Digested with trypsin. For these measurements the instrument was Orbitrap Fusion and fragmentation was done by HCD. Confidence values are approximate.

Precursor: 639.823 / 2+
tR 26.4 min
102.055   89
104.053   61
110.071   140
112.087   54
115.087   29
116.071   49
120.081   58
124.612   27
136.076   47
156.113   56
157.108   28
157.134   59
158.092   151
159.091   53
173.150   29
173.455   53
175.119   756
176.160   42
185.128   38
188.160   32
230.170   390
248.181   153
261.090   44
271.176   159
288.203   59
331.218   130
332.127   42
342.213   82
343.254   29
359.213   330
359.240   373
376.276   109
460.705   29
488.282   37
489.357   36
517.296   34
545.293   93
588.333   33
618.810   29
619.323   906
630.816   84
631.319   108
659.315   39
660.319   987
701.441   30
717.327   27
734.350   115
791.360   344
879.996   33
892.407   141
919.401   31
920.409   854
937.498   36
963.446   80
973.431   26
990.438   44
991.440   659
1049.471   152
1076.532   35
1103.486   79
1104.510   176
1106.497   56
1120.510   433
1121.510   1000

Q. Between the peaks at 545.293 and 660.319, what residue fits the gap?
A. The observed gap, 115.026, agrees with the residue mass of aspartate (D), 115.027.

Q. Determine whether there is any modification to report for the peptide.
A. Modified: yes (a TMT 6/10/11-plex tag on the N-terminus).

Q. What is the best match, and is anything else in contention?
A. [TMT6plex]-EWDMEALR
Confidence: 0.99

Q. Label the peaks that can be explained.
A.
102.055: imm. E
104.053: imm. M
112.087: imm. R-NH3
157.108: y1-H2O
157.134: AL-CO internal
158.092: y1-NH3
159.091: imm. W
175.119: y1
185.128: AL internal
230.170: cleaved tag
261.090: ME internal
271.176: y2-NH3
288.203: y2
331.218: a1
332.127: MEA internal
342.213: y3-NH3
359.213: b1
359.240: y3
488.282: y4
517.296: a2
545.293: b2
619.323: y5
630.816: p-H2O++
631.319: p-H2O++ iso1
660.319: b3
717.327: y6-NH3
734.350: y6
791.360: b4
892.407: a5
920.409: b5
963.446: a6
973.431: b6-H2O
991.440: b6

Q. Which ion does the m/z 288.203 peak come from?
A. mz=288.203; ion=y2; description=the last 2 residues (LR), charge 1+